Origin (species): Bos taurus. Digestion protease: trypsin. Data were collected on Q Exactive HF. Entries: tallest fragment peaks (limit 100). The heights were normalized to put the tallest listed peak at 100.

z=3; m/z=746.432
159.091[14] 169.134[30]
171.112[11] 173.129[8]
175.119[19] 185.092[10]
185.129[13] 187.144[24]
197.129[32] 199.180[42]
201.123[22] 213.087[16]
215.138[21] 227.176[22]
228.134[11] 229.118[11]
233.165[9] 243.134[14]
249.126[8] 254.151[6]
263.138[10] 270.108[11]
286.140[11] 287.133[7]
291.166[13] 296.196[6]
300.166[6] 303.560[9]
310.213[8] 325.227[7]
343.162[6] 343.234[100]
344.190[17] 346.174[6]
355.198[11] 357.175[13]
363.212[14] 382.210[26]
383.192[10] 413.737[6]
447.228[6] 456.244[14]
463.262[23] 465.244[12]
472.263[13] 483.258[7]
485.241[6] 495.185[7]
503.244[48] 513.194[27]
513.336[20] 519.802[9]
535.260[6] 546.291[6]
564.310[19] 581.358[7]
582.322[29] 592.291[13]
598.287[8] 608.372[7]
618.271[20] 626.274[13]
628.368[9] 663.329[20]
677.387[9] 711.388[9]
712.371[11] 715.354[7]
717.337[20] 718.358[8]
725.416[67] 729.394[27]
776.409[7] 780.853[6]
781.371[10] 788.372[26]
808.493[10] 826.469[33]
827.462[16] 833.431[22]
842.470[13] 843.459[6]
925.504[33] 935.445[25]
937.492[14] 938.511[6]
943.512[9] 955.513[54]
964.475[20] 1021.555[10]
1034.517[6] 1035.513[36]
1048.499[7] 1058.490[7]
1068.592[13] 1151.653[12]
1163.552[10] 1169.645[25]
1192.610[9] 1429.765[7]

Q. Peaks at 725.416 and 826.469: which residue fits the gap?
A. The residue matching the gap of 101.053 is threonine (T), residue mass 101.048.

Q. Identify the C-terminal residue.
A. That is lysine (K).

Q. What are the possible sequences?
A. LLPVGQTVFITIETPDGIPVK, probability 0.99

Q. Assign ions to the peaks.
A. 343.234 [y3]; 513.336 [y5]; 628.368 [y6]; 725.416 [y7]; 363.212 [y7^2+]; 826.469 [y8]; 413.737 [y8^2+]; 955.513 [y9]; 1068.592 [y10]; 1169.645 [y11]; 227.176 [b2]; 608.372 [b6]; 808.493 [b8]; 937.492 [y9-18]; 199.180 [a2]; 254.151 [internal PVG]; 270.108 [internal PDG]; 286.140 [internal DGI]; 287.133 [internal GQT]; 310.213 [internal LPV]; 382.210 [internal PVGQ]; 383.192 [internal PDGI]; 483.258 [internal PVGQT]; 582.322 [internal PVGQTV]

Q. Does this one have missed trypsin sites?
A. None.